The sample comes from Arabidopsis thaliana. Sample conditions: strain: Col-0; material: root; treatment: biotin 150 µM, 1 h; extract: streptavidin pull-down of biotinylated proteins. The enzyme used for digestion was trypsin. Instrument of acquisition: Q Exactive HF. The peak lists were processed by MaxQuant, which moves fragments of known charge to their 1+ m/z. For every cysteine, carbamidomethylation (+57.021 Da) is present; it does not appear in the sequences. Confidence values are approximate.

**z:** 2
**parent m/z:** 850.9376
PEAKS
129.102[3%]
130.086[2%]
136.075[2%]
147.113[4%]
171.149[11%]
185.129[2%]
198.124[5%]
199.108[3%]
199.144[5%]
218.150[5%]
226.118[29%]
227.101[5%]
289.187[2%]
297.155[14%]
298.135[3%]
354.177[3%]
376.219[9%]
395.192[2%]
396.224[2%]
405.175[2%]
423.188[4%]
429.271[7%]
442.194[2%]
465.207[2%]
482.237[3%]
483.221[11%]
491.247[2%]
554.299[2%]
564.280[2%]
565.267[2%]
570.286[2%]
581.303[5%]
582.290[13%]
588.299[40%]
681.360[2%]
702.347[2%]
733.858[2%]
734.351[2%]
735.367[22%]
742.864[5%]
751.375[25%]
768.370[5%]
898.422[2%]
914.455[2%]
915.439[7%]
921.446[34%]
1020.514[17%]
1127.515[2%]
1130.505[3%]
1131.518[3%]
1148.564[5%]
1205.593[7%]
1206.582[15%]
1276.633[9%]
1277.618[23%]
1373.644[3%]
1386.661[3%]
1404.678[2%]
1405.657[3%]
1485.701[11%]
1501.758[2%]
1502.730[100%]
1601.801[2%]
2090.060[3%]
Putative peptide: VVPQ(deam)AGQVWFPDSAAK [leaning]; else VVPQAGQ(deam)VWFPDSAAK [doubtful]
Peaks accounted for, assuming the first: 1502.730 -> y14+; 588.299 -> y6+; 921.446 -> y8+; 735.367 -> y7+; 1020.514 -> y9+; 582.290 -> int PQ(deam)AGQV; 171.149 -> a2+; 483.221 -> int PQ(deam)AGQ; 1485.701 -> y14-NH3+; 1276.633 -> y12+; 376.219 -> y4+; 1205.593 -> y11+; 227.101 -> int PQ(deam); 199.144 -> b2+; 742.864 -> y14-H2O++; 218.150 -> y2+; 1148.564 -> y10+; 147.113 -> y1+; 129.102 -> y1-H2O+; 199.108 -> int PQ(deam)-CO; 1601.801 -> y15+; 289.187 -> y3+; 491.247 -> y5+; 570.286 -> y6-H2O+; 130.086 -> y1-NH3+; 442.194 -> int PDSAA; 681.360 -> b7+